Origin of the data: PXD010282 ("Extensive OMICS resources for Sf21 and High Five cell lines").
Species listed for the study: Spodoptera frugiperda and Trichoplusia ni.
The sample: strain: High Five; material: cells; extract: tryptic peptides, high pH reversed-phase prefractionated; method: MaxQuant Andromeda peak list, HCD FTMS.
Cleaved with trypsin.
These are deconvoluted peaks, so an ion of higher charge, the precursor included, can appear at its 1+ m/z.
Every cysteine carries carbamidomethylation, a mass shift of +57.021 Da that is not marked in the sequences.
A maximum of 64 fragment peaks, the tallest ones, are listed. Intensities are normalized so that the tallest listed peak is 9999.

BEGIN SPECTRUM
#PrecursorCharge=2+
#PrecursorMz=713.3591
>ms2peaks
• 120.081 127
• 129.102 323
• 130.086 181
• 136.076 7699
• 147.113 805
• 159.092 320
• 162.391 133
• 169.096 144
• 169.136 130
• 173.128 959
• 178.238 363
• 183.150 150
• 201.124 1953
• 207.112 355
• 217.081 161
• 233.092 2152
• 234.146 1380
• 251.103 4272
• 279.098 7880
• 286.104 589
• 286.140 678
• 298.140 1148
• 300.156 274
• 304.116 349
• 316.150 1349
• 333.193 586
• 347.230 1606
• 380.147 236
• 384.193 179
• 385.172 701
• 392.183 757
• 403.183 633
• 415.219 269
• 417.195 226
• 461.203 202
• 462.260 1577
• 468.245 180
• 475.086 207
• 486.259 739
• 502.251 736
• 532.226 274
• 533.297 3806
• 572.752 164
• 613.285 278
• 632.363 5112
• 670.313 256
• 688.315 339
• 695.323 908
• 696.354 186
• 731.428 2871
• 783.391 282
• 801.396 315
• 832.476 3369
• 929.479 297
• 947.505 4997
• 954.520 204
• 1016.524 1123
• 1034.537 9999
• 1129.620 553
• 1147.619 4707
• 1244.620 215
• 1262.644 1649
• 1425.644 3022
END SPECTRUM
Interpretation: YDLSDTVVADLSK
Confidence: 99%
Calculated mass: 1424.7035 Da | Precursor error: +0.1 ppm | Share of listed intensity explained: 84% | Bonds covered: 12 of 12 | Measured neutral mass: 1424.704 Da
Marked peaks: [(147.113, "y1"), (234.146, "y2"), (347.230, "y3"), (462.260, "y4"), (533.297, "y5"), (632.363, "y6"), (731.428, "y7"), (832.476, "y8"), (947.505, "y9"), (1034.537, "y10"), (1147.619, "y11"), (1262.644, "y12"), (279.098, "b2"), (392.183, "b3"), (129.102, "y1-H2O"), (130.086, "y1-NH3"), (929.479, "y9-H2O"), (1016.524, "y10-H2O"), (1129.620, "y11-H2O"), (1244.620, "y12-H2O"), (461.203, "b4-H2O"), (251.103, "a2"), (173.128, "int(LS-CO)"), (201.124, "int(LS)"), (217.081, "int(DT)"), (286.104, "int(SDT-H2O)"), (286.140, "int(VAD)"), (298.140, "int(DLS-H2O)"), (300.156, "int(ADL)"), (304.116, "int(SDT)"), (316.150, "int(DLS)"), (403.183, "int(SDTV)"), (415.219, "int(DTVV)"), (136.076, "immonium Y")]